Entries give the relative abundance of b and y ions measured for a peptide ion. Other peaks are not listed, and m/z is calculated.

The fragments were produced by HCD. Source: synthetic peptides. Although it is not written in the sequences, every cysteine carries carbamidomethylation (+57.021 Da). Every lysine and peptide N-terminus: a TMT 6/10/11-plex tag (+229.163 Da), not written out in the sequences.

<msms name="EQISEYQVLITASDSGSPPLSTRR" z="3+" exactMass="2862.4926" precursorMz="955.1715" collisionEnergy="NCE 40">
<mass_to_charge>175.119 331.220 359.213 365.222 413.748 457.264 485.775 487.271 529.291 600.355 665.839 687.387 716.363 729.437 772.905 816.430 826.489 979.493 1057.575 1107.552 1206.620 1319.704 1431.719 1544.803</mass_to_charge>
<ab>21.0 11.0 18.0 7.0 15.0 2.0 2.0 30.0 28.0 31.0 3.0 20.0 3.0 5.0 2.0 100.0 7.0 41.0 12.0 65.0 26.0 10.0 4.0 2.0</ab>
<assignment>"y(1)" "y(2)" "b(1)" "y(6)++" "y(7)++" "y(8)++" "y(9)++" "b(2)" "y(10)++" "b(3)" "y(13)++" "b(4)" "y(14)++" "y(6)" "y(15)++" "b(5)" "y(7)" "b(6)" "y(10)" "b(7)" "b(8)" "b(9)" "y(14)" "y(15)"</assignment>
</msms>

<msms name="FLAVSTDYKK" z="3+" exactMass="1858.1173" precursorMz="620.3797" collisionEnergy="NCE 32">
<mass_to_charge>367.270 376.276 377.239 448.802 490.323 506.316 556.839 561.360 600.355 649.890 660.428 685.408 733.534 741.950 747.460 848.508 896.597 963.535 1011.624 1112.672 1126.598 1199.704 1298.772 1369.809</mass_to_charge>
<ab>2.0 9.0 21.0 100.0 13.0 5.0 4.0 17.0 15.0 11.0 13.0 23.0 2.0 30.0 5.0 2.0 3.0 34.0 2.0 2.0 1.0 6.0 2.0 1.0</ab>
<assignment>"y(2)++" "y(1)" "b(1)" "y(3)++" "b(2)" "y(4)++" "y(5)++" "b(3)" "y(6)++" "y(7)++" "b(4)" "y(8)++" "y(2)" "y(9)++" "b(5)" "b(6)" "y(3)" "b(7)" "y(4)" "y(5)" "b(8)" "y(6)" "y(7)" "y(8)"</assignment>
</msms>

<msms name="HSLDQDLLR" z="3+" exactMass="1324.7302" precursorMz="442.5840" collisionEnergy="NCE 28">
<mass_to_charge>175.119 184.118 201.147 227.634 284.176 288.203 322.690 341.690 367.229 380.203 401.287 405.719 454.261 463.232 516.314 519.775 567.345 644.373 682.372 759.400 872.484 925.458 959.516</mass_to_charge>
<ab>26.0 13.0 1.0 38.0 13.0 23.0 3.0 100.0 56.0 2.0 50.0 12.0 92.0 29.0 71.0 2.0 18.0 56.0 31.0 84.0 4.0 3.0 2.0</ab>
<assignment>"y(1)" "b(1)++" "y(3)++" "b(2)++" "b(3)++" "y(2)" "y(5)++" "b(4)++" "b(1)" "y(6)++" "y(3)" "b(5)++" "b(2)" "b(6)++" "y(4)" "b(7)++" "b(3)" "y(5)" "b(4)" "y(6)" "y(7)" "b(6)" "y(8)"</assignment>
</msms>

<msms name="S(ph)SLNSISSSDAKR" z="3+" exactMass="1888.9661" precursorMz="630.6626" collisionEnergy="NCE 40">
<mass_to_charge>175.119 302.211 359.724 397.169 403.240 446.756 484.201 490.272 546.814 590.330 597.285 603.414 647.352 703.894 711.328 747.410 798.360 858.435 892.505 979.537 1092.621 1179.653 1293.696</mass_to_charge>
<ab>69.0 100.0 6.0 13.0 5.0 9.0 3.0 13.0 8.0 17.0 4.0 18.0 18.0 7.0 9.0 17.0 4.0 3.0 7.0 28.0 5.0 7.0 4.0</ab>
<assignment>"y(1)" "y(3)++" "y(4)++" "b(1)" "y(5)++" "y(6)++" "b(2)" "y(7)++" "y(8)++" "y(9)++" "b(3)" "y(3)" "y(10)++" "y(11)++" "b(4)" "y(12)++" "b(5)" "b(12)++" "y(6)" "y(7)" "y(8)" "y(9)" "y(10)"</assignment>
</msms>

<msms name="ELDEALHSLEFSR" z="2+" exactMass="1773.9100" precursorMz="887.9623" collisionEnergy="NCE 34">
<mass_to_charge>175.119 262.151 359.213 409.219 472.297 519.277 538.262 562.793 587.324 619.335 651.346 683.856 716.366 738.378 757.390 787.404 800.906 875.437 900.488 988.521 1037.547 1059.558 1188.601 1237.663 1303.628 1366.705 1416.712</mass_to_charge>
<ab>44.0 9.0 66.0 38.0 29.0 27.0 8.0 30.0 100.0 9.0 8.0 49.0 46.0 21.0 14.0 52.0 10.0 45.0 67.0 22.0 13.0 36.0 64.0 8.0 25.0 16.0 28.0</ab>
<assignment>"y(1)" "y(2)" "b(1)" "y(3)" "b(2)" "b(7)++" "y(4)" "b(8)++" "b(3)" "b(9)++" "y(5)" "b(10)++" "b(4)" "y(6)" "b(11)++" "b(5)" "b(12)++" "y(7)" "b(6)" "y(8)" "b(7)" "y(9)" "y(10)" "b(9)" "y(11)" "b(10)" "y(12)"</assignment>
</msms>

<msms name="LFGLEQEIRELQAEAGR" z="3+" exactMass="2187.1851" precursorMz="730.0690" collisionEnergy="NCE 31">
<mass_to_charge>303.178 571.817 700.368 923.476 943.515 1046.572</mass_to_charge>
<ab>33.3 100.0 33.3 33.3 66.7 66.7</ab>
<assignment>"y(3)" "y(10)++" "y(12)++" "y(16)++" "b(14)++" "b(7)"</assignment>
</msms>

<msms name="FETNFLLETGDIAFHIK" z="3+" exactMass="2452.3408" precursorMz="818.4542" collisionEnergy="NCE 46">
<mass_to_charge>313.713 376.276 377.239 489.360 506.281 607.329 626.419 721.372 773.487 844.524 868.440 981.524 1094.608 1223.651</mass_to_charge>
<ab>12.0 88.0 20.0 63.0 29.0 22.0 25.0 100.0 7.0 4.0 64.0 26.0 6.0 3.0</ab>
<assignment>"y(3)++" "y(1)" "b(1)" "y(2)" "b(2)" "b(3)" "y(3)" "b(4)" "y(4)" "y(5)" "b(5)" "b(6)" "b(7)" "b(8)"</assignment>
</msms>

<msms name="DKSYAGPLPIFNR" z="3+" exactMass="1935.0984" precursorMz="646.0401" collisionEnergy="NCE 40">
<mass_to_charge>175.119 289.162 323.687 345.197 351.731 395.247 436.230 476.779 512.297 540.808 549.314 589.335 645.877 646.367 694.403 750.945 759.451 789.487 796.462 856.504 881.501 913.525 952.550 984.562 1023.588 1080.609 1147.626 1234.658 1290.746</mass_to_charge>
<ab>12.0 1.0 1.0 7.0 2.0 5.0 3.0 10.0 7.0 28.0 2.0 7.0 25.0 100.0 1.0 2.0 2.0 1.0 6.0 5.0 3.0 9.0 2.0 6.0 2.0 4.0 3.0 3.0 1.0</ab>
<assignment>"y(1)" "y(2)" "y(5)++" "b(1)" "b(2)++" "b(3)++" "y(3)" "b(4)++" "b(5)++" "b(6)++" "y(4)" "b(7)++" "b(8)++" "y(5)" "b(9)++" "b(10)++" "y(6)" "b(3)" "y(12)++" "y(7)" "b(12)++" "y(8)" "b(4)" "y(9)" "b(5)" "b(6)" "y(10)" "y(11)" "b(8)"</assignment>
</msms>

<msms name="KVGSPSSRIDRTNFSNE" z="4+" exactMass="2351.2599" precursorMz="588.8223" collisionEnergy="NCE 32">
<mass_to_charge>148.060 262.103 294.218 343.752 372.263 415.779 419.927 457.622 495.965 507.821 547.998 551.337 581.681 619.695 697.729 735.743 761.866 833.893 867.396 883.427 1095.506</mass_to_charge>
<ab>24.4 18.9 31.1 14.4 6.7 25.6 41.1 5.6 100.0 16.7 8.9 8.9 6.7 8.9 10.0 11.1 10.0 18.9 25.6 10.0 7.8</ab>
<assignment>"y(1)" "y(2)" "b(1)++" "b(2)++" "b(3)++" "b(4)++" "b(8)+++" "b(9)+++" "b(10)+++" "b(6)++" "b(11)+++" "b(7)++" "b(12)+++" "b(13)+++" "b(15)+++" "b(16)+++" "y(13)++" "y(15)++" "y(7)" "y(16)++" "y(9)"</assignment>
</msms>

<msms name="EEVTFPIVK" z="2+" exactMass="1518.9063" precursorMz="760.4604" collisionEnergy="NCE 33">
<mass_to_charge>343.244 359.213 376.276 475.344 488.255 587.324 588.428 685.481 688.371 832.549 835.440 932.493 933.597 1032.666 1045.577 1144.645 1161.708</mass_to_charge>
<ab>2.0 27.0 60.0 31.0 47.0 36.0 5.0 100.0 44.0 22.0 48.0 3.0 22.0 10.0 11.0 10.0 7.0</ab>
<assignment>"y(4)++" "b(1)" "y(1)" "y(2)" "b(2)" "b(3)" "y(3)" "y(4)" "b(4)" "y(5)" "b(5)" "b(6)" "y(6)" "y(7)" "b(7)" "b(8)" "y(8)"</assignment>
</msms>

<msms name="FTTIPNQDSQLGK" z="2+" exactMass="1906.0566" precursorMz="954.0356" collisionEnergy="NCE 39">
<mass_to_charge>376.276 377.239 433.297 478.286 546.381 579.334 608.330 692.418 761.472 876.499 1004.557 1118.600 1146.599 1215.653 1328.737 1429.785 1530.833</mass_to_charge>
<ab>19.0 36.0 45.0 35.0 23.0 100.0 2.0 57.0 39.0 13.0 6.0 6.0 8.0 70.0 5.0 4.0 3.0</ab>
<assignment>"y(1)" "b(1)" "y(2)" "b(2)" "y(3)" "b(3)" "y(9)++" "b(4)" "y(5)" "y(6)" "y(7)" "y(8)" "b(8)" "y(9)" "y(10)" "y(11)" "y(12)"</assignment>
</msms>

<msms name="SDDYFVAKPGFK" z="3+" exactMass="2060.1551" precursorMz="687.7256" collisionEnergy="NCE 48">
<mass_to_charge>317.202 376.276 432.229 517.842 547.256 580.366 676.429 677.418 692.879 710.319 857.388 956.456 1027.493 1105.713</mass_to_charge>
<ab>15.0 30.0 30.0 1.0 100.0 12.0 3.0 55.0 1.0 35.0 34.0 17.0 8.0 1.0</ab>
<assignment>"b(1)" "y(1)" "b(2)" "y(5)++" "b(3)" "y(3)" "y(8)++" "y(4)" "b(8)++" "b(4)" "b(5)" "b(6)" "b(7)" "y(6)"</assignment>
</msms>

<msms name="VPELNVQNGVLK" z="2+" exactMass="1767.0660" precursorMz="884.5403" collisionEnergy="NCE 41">
<mass_to_charge>329.239 376.276 426.291 489.360 555.334 588.428 645.450 668.418 759.493 782.461 881.529 887.551 986.620 1009.588 1100.662 1123.631 1180.652 1213.747 1279.721 1342.789 1439.842</mass_to_charge>
<ab>100.0 66.0 4.0 50.0 27.0 11.0 28.0 10.0 23.0 27.0 8.0 19.0 9.0 5.0 7.0 3.0 5.0 4.0 2.0 1.0 12.0</ab>
<assignment>"b(1)" "y(1)" "b(2)" "y(2)" "b(3)" "y(3)" "y(4)" "b(4)" "y(5)" "b(5)" "b(6)" "y(6)" "y(7)" "b(7)" "y(8)" "b(8)" "b(9)" "y(9)" "b(10)" "y(10)" "y(11)"</assignment>
</msms>

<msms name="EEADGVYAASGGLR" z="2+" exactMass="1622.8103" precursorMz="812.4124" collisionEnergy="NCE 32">
<mass_to_charge>175.119 345.224 359.213 402.246 447.246 488.255 489.278 533.270 559.292 560.315 568.788 631.352 674.319 731.341 794.416 830.409 893.484 950.505 993.473 1064.510 1065.532 1135.547 1136.569 1222.579 1265.612 1279.600 1336.622 1449.706</mass_to_charge>
<ab>26.0 2.0 29.0 5.0 1.0 29.0 6.0 3.0 13.0 7.0 1.0 8.0 84.0 16.0 18.0 35.0 4.0 100.0 20.0 20.0 20.0 15.0 30.0 7.0 25.0 3.0 9.0 10.0</ab>
<assignment>"y(1)" "y(3)" "b(1)" "y(4)" "y(9)++" "b(2)" "y(5)" "y(11)++" "b(3)" "y(6)" "y(12)++" "y(7)" "b(4)" "b(5)" "y(8)" "b(6)" "y(9)" "y(10)" "b(7)" "b(8)" "y(11)" "b(9)" "y(12)" "b(10)" "y(13)" "b(11)" "b(12)" "b(13)"</assignment>
</msms>